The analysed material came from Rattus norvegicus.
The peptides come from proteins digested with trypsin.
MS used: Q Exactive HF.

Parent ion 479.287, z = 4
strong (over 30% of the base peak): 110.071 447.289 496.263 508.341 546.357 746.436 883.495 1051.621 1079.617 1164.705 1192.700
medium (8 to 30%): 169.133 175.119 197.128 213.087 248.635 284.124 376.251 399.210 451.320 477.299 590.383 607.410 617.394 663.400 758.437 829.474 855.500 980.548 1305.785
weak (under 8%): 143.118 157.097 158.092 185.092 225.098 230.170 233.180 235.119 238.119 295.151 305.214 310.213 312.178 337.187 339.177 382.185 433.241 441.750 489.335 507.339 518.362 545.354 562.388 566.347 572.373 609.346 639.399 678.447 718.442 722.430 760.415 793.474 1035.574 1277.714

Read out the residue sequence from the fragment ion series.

Converting the precursor at m/z 479.287 (4+) to neutral mass gives 1913.119 Da.

y series, C-terminal residue first, counted from water plus a proton (19.018):
y1 175.119: +156.101 = R
y2 312.178: +137.059 = H
y3 399.210: +87.032 = S
y4 496.263: +97.053 = P
y5 609.346: +113.083 = L/I
y6 722.430: +113.084 = L/I
Gap between the last y ion and the whole peptide (MH+): 1191.70 = a stretch of undetermined residues

In the b series, reading runs from the N-terminus and begins at a proton (1.007):
b1 376.251: +375.244 = A with the terminal +304.21
b2 489.335: +113.084 = L/I
b3 617.394: +128.059 = Q
b4 746.436: +129.042 = E
b5 883.495: +137.059 = H
b6 980.548: +97.053 = P
b7 1079.617: +99.069 = V
b8 1192.700: +113.083 = L/I
b9 1305.785: +113.085 = L/I

With a calculated mass of 1913.117 Da, [+304.2071]-AIQEHPVILLPSHR is the matched peptide. The masses do not tell L from I, so that choice is not read from the ladders.

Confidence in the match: 99%
Matched peaks: 110.071 H immonium, 157.097 internal PS-CO, 158.092 y1-NH3, 169.133 internal PV-CO, 175.119 y1, 185.092 internal PS, 197.128 internal PV, 225.098 internal SH, 235.119 internal HP, 248.635 y4^2, 295.151 y2-NH3, 305.214 tag ion, 310.213 internal PVI, 312.178 y2, 376.251 b1, 382.185 y3-NH3, 399.210 y3, 489.335 b2, 496.263 y4, 609.346 y5, 617.394 b3, 718.442 a4, 722.430 y6, 746.436 b4, 793.474 b12-NH3^2, 855.500 a5, 883.495 b5, 980.548 b6, 1051.621 a7, 1079.617 b7, 1164.705 a8, 1192.700 b8, 1305.785 b9